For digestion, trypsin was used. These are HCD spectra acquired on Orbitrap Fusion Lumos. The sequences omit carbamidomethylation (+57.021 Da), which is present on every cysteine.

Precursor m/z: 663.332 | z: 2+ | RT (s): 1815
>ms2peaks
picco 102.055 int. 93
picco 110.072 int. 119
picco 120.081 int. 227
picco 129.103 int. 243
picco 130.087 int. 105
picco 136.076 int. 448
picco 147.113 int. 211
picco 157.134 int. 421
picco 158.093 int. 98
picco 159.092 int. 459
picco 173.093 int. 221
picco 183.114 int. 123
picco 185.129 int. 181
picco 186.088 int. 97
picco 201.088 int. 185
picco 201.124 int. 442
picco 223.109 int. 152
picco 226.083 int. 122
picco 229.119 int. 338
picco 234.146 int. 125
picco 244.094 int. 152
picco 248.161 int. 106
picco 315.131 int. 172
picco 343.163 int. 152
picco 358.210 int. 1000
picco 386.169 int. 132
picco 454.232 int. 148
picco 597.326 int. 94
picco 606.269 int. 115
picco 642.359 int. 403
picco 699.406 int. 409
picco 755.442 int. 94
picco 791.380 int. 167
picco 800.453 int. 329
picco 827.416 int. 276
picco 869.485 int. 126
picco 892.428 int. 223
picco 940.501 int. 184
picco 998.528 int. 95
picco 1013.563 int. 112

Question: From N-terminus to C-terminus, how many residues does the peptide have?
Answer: The peptide has 12 residues.

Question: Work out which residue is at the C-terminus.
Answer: Lysine (K).

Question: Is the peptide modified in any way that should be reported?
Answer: Nope.

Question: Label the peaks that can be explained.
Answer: y1 147.113; y2 234.146; y5 597.326; y7 827.416; y8 940.501; b2 201.088; b3 315.131; b4 386.169; y1-H2O 129.103; y1-NH3 130.087; a2 173.093; imm(E) 102.055; imm(Y) 136.076

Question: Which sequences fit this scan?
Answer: AENALTESYLSK
Reliability: 0.99

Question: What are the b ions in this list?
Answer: b2, b3 and b4.